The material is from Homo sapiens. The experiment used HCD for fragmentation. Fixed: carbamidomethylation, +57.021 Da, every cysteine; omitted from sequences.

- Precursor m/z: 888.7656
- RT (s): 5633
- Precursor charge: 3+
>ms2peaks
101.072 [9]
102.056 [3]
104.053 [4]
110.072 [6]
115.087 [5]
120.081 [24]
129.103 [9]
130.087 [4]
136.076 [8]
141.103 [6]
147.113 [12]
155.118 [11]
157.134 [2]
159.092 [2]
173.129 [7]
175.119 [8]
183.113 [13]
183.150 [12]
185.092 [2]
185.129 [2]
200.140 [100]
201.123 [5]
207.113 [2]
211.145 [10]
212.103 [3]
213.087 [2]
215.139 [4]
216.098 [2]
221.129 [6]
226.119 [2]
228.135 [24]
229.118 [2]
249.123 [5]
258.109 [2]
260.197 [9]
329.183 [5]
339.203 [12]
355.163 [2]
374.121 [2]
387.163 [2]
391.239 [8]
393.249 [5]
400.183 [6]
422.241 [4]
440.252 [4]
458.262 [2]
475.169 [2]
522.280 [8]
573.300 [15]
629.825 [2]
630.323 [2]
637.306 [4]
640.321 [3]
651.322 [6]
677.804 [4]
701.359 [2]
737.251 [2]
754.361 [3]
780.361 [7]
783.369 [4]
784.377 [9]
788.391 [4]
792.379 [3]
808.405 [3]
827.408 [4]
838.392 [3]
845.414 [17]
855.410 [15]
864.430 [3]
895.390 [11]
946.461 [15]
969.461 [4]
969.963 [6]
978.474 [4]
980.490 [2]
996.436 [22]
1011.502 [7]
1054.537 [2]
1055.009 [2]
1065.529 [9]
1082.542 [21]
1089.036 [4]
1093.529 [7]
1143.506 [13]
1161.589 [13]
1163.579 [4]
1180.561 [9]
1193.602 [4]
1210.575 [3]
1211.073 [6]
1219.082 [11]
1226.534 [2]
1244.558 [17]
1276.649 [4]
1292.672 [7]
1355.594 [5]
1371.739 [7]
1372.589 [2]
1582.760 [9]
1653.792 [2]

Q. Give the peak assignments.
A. 101.07 is Q immonium | 102.06 is E immonium | 104.05 is M immonium | 110.07 is H immonium | 120.08 is F immonium | 129.10 is y1-H2O | 130.09 is y1-NH3 | 147.11 is y1 | 183.15 is int(PL-CO) | 200.14 is a2 | 211.15 is int(PL) | 215.14 is int(IT) | 216.10 is int(TN) | 221.13 is int(TF-CO) | 228.14 is b2 | 249.12 is int(TF) | 260.20 is y2 | 329.18 is b3 | 339.20 is int(PLQ) | 374.12 is int(DEE) | 387.16 is int(TNNG) | 391.24 is y3 | 440.25 is int(PLQT) | 475.17 is int(TDEE) | 522.28 is y4 | 651.32 is y5 | 677.80 is y11-H2O 2+ | 780.36 is y6 | 783.37 is y13-NH3 2+ | 864.43 is b8 | 895.39 is y7 | 969.46 is y16 2+ | 969.96 is y16 2+ 13C | 996.44 is y8 | 1011.50 is b9 | 1054.54 is a10 | 1082.54 is b10 | 1143.51 is y9 | 1161.59 is b11-H2O | 1210.58 is y21-NH3 2+ | 1211.07 is y21-NH3 2+ 13C | 1219.08 is y21 2+ | 1226.53 is y10-H2O | 1244.56 is y10 | 1292.67 is b12 | 1355.59 is y11-NH3 | 1582.76 is y13 | 1653.79 is y14

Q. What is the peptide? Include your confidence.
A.
- NITNNGIHFAPLQTFTDEEMMIK (0.99)